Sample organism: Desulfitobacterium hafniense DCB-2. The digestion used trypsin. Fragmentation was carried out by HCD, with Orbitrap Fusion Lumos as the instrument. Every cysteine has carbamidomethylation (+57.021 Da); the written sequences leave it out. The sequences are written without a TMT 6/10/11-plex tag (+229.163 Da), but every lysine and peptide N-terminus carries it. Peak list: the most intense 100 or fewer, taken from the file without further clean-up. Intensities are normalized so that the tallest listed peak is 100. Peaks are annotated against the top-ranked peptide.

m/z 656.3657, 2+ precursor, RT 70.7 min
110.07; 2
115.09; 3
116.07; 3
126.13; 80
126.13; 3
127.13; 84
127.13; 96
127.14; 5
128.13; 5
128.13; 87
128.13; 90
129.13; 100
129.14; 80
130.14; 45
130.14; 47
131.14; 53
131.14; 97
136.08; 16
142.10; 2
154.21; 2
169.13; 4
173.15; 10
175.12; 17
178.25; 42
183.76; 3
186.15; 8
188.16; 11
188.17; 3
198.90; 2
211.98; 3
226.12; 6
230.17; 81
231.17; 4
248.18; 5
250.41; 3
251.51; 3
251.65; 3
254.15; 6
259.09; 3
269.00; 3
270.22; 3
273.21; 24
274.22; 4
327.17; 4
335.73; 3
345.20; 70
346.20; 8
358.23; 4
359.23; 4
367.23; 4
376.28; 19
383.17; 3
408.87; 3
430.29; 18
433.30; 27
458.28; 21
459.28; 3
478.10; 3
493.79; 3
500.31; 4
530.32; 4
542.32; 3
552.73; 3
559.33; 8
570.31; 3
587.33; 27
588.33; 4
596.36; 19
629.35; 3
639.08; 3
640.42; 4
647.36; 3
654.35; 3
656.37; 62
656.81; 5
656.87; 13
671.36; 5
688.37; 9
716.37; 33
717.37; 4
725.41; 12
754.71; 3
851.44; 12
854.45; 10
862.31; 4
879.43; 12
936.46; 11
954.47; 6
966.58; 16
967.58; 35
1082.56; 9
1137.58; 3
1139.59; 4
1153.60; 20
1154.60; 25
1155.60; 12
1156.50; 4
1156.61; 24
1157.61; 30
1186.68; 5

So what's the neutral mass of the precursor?
It comes to 1310.717 Da, via (m/z − 1.00728) × 2.

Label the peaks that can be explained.
376.28 is y1, 433.30 is y2, 596.36 is y3, 725.41 is y4, 854.45 is y5, 345.20 is b1, 458.28 is b2, 587.33 is b3, 716.37 is b4, 879.43 is b5, 936.46 is b6, 430.29 is a2, 559.33 is a3, 688.37 is a4, 851.44 is a5, 647.36 is prec-18^2, 656.37 is prec^2, 136.08 is immonium Y, 230.17 is tag ion, 126.13 is reporter, 126.13 is reporter, 127.13 is reporter, 127.13 is reporter, 127.14 is reporter, 128.13 is reporter, 128.13 is reporter, 128.13 is reporter, 129.13 is reporter, 129.14 is reporter, 130.14 is reporter, 130.14 is reporter, 131.14 is reporter, 131.14 is reporter, 231.17 is tag ion M+1, 346.20 is b1 M+1, 588.33 is b3 M+1, 656.87 is prec^2 M+1, 717.37 is b4 M+1

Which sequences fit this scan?
DLEEYGK
Confidence in the match: 0.99

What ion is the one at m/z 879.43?
m/z 879.43 is due to b5, that is, the first 5 residues (DLEEY), charge 1+.

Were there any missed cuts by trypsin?
No, none.